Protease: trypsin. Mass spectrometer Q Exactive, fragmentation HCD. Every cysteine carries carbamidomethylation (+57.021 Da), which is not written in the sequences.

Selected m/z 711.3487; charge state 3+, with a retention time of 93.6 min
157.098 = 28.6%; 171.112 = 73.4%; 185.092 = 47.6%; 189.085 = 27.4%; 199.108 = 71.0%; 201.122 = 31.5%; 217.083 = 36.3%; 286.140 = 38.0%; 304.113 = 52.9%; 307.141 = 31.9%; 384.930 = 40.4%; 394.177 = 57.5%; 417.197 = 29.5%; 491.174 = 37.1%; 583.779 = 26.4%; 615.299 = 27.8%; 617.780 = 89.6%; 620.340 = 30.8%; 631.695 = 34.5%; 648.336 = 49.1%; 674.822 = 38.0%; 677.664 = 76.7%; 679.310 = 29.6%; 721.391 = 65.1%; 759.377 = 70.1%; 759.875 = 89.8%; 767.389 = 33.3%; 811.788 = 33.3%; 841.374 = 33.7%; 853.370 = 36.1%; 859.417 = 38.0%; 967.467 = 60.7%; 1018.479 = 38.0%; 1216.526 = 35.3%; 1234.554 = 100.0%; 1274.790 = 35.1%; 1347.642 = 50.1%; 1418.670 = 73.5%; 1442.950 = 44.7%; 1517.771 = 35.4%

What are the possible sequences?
{"TPSESIVAISECHTLLSCK": "secure, 99%"}

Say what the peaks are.
mz,ion
307.141,y2
394.177,y3
620.340,y5
721.391,y6
1018.479,y8
1234.554,y10
617.780,y10 2+
1347.642,y11
1418.670,y12
1517.771,y13
759.377,y13 2+
859.417,y15 2+
967.467,y17 2+
677.664,y18 3+
199.108,b2
286.140,b3
615.299,b6
1216.526,y10-H2O
767.389,b8-H2O
171.112,a2
157.098,internal-PS-CO
185.092,internal-PS
189.085,internal-SE-CO
201.122,internal-SI
217.083,internal-SE
304.113,internal-SES
417.197,internal-SESI
759.875,y13 2+ isotope